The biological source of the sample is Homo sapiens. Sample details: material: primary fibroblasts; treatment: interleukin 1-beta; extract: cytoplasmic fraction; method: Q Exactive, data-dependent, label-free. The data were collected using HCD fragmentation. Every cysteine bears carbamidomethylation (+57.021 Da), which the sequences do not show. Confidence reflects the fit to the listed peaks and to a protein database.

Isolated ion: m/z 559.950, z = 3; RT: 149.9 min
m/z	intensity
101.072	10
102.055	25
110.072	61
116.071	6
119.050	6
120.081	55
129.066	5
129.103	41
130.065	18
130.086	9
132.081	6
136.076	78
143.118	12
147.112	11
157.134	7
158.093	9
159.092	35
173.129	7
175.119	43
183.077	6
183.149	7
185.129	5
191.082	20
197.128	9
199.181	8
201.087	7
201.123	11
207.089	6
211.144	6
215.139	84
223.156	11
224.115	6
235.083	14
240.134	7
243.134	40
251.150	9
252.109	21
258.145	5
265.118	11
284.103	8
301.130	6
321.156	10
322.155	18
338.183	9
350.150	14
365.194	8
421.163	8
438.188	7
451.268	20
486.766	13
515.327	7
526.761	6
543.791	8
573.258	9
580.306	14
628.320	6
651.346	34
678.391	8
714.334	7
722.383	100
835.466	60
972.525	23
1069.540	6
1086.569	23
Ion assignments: 102.055 (E immonium), 110.072 (H immonium), 136.076 (Y immonium), 157.134 (internal LA-CO), 158.093 (y1-NH3), 159.092 (W immonium), 175.119 (y1), 183.077 (internal AE-H2O), 185.129 (internal LA), 201.087 (internal AE), 215.139 (a2), 223.156 (internal HL-CO), 224.115 (internal NH-CO), 243.134 (b2), 251.150 (internal HL), 252.109 (internal NH), 301.130 (internal WN), 321.156 (y2-NH3), 322.155 (internal YW-CO), 338.183 (y2), 350.150 (internal YW), 365.194 (internal NHL), 438.188 (internal WNH), 451.268 (y3), 486.766 (y8++), 543.791 (y9++), 580.306 (y4), 628.320 (y10-NH3++), 651.346 (y5), 722.383 (y6), 835.466 (y7), 972.525 (y8), 1069.540 (y9-NH3), 1086.569 (y9)
Ranking:
- LEYWNHLAAELYR	99%
Mods: none
Formula: C79H112N20O21
Calculated monoisotopic mass: 1676.8311 Da
Backbone bonds with an ion: 10 of 12
Taxon: Homo sapiens
Measured neutral mass: 1676.828 Da